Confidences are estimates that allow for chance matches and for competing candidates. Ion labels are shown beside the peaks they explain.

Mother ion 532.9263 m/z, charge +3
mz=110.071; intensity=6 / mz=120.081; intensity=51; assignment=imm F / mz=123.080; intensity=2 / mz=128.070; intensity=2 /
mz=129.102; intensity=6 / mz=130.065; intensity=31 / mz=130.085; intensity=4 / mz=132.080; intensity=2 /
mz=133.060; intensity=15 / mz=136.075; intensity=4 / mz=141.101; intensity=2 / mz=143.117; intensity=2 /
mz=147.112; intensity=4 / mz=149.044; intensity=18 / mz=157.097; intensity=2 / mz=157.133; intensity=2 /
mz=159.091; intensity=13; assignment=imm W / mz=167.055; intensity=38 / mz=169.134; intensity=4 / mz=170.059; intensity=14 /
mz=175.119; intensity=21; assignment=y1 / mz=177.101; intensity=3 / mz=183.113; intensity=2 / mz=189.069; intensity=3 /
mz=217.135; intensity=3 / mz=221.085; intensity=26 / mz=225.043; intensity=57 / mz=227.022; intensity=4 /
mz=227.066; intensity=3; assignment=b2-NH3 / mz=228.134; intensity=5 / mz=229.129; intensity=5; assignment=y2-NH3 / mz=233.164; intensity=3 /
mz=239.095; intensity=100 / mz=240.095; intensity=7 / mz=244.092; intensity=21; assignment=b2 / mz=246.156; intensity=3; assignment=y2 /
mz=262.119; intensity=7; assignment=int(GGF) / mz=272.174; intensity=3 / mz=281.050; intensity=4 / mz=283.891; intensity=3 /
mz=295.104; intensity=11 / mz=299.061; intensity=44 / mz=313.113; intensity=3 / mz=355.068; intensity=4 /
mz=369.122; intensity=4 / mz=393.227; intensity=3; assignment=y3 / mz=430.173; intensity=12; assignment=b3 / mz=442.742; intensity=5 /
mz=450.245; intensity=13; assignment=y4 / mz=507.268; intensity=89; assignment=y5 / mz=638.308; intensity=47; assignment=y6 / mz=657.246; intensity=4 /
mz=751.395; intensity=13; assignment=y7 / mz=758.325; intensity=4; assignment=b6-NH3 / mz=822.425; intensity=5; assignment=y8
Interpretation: DQWLTMALMGGFAR
How sure: 99%
Modifications: none
Calculated monoisotopic mass: 1595.7589 Da
Mass error: -1.1 ppm
Explained intensity: 40%
Cleavages seen: 10 of 13
Precursor neutral mass: 1595.757 Da
Order taken from the database: D1-Q2, L4-M6

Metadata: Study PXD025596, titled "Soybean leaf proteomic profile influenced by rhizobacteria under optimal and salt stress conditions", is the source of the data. Species: Glycine max. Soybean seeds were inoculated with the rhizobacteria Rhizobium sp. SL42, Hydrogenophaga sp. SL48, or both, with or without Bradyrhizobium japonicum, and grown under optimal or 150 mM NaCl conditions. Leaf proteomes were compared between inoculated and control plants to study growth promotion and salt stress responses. Recorded for this sample: material: leaf; setting: growth chamber, vermiculite; time: 28 days after planting. Cleavage enzyme: trypsin. Instrument = Q Exactive HF.